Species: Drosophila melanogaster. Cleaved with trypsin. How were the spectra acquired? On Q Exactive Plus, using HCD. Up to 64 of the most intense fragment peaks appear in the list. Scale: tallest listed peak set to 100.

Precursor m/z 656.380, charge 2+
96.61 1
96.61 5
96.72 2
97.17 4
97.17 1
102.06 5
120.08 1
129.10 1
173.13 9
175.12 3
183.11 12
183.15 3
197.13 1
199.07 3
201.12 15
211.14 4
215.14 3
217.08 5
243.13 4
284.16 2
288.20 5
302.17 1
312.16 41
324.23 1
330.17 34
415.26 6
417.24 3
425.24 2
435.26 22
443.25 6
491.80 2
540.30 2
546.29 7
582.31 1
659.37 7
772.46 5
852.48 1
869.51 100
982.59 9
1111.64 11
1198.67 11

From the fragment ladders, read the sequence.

The 2+ precursor ion, m/z 656.380, has neutral mass 1310.745 Da.

The y ions, taken from the C-terminus, build up from water plus a proton (19.018):
y1 175.12: +156.10 = R
y2 288.20: +113.08 = L/I
y3 417.24: +129.04 = E
y4 546.29: +129.05 = E
y5 659.37: +113.08 = L/I
y6 772.46: +113.09 = L/I
y7 869.51: +97.05 = P
y8 982.59: +113.08 = L/I
y9 1111.64: +129.05 = E
y10 1198.67: +87.03 = S
From the final y ion to the full peptide (MH+): 113.08 = L/I

b series, N-terminal end first, starting from the mass of a proton (1.007):
b2 201.12: +200.11 = a gap that could be L/I + S, or T + V
b3 330.17: +129.05 = E
b4 443.25: +113.08 = L/I
b5 540.30: +97.05 = P

This spectrum was matched to ISELPLIEELR, which has a computed mass of 1310.745 Da. These steps cannot tell L from I.

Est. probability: 0.99
Fragment matches: 175.12 = y1, 288.20 = y2, 417.24 = y3, 546.29 = y4, 659.37 = y5, 772.46 = y6, 869.51 = y7, 435.26 = y7^2, 982.59 = y8, 491.80 = y8^2, 1111.64 = y9, 1198.67 = y10, 201.12 = b2, 330.17 = b3, 443.25 = b4, 540.30 = b5, 852.48 = y7-17, 183.11 = b2-18, 312.16 = b3-18, 425.24 = b4-18, 173.13 = a2, 302.17 = a3, 415.26 = a4, 183.15 = LP-28 internal, 199.07 = SE-18 internal, 211.14 = LP internal, 215.14 = EL-28 internal, 217.08 = SE internal, 243.13 = EL internal, 324.23 = LPL internal, 582.31 = PLIEE internal, 102.06 = imm(E)